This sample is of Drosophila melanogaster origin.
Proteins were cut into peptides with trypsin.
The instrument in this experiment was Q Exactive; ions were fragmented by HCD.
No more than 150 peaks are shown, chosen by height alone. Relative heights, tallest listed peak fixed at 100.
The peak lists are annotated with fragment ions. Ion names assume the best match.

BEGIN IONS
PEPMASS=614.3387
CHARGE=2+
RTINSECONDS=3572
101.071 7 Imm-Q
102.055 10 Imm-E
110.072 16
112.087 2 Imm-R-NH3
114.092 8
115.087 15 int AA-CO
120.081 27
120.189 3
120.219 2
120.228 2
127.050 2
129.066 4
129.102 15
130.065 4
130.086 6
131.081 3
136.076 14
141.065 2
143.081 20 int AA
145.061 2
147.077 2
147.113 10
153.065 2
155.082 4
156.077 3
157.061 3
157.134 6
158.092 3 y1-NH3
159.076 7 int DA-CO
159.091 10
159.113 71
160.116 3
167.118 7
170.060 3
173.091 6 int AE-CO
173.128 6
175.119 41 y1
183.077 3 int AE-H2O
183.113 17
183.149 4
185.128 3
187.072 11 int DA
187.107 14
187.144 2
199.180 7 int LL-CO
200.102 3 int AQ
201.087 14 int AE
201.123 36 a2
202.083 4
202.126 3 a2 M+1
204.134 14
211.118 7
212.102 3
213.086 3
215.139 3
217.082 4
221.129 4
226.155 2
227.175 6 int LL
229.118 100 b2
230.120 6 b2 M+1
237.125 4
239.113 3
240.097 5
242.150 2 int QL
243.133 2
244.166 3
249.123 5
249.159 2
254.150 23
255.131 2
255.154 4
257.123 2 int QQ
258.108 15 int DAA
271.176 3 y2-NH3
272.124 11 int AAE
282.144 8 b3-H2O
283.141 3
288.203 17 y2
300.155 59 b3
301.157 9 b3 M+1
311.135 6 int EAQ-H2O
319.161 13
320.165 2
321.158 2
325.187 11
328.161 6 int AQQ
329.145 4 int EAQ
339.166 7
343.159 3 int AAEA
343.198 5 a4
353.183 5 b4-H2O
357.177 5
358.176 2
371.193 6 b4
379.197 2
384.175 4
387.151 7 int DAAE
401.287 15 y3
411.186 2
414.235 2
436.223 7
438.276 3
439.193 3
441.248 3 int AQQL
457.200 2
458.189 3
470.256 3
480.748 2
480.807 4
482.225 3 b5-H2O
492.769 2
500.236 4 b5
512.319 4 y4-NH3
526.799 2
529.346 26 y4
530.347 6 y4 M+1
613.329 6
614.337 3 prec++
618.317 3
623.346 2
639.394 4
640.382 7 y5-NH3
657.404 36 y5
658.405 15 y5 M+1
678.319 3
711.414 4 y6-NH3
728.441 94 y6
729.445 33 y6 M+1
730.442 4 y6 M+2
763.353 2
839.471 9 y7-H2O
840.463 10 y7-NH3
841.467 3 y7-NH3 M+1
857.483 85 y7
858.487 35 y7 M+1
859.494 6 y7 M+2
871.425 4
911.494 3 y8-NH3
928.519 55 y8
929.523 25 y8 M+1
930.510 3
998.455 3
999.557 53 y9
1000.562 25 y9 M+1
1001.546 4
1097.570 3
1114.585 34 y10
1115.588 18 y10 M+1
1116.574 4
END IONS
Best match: LDAAEAQQLLR
Assignment confidence: 99%
Modified residues: none; Molecular formula: C52H90N16O18; Matched intensity: 68%; Cleavages seen: 10 of 10; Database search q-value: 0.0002; Protein: Coatomer subunit alpha (alphaCOP, O77285); Residues: 1055-1065; Precursor neutral mass: 1226.663 Da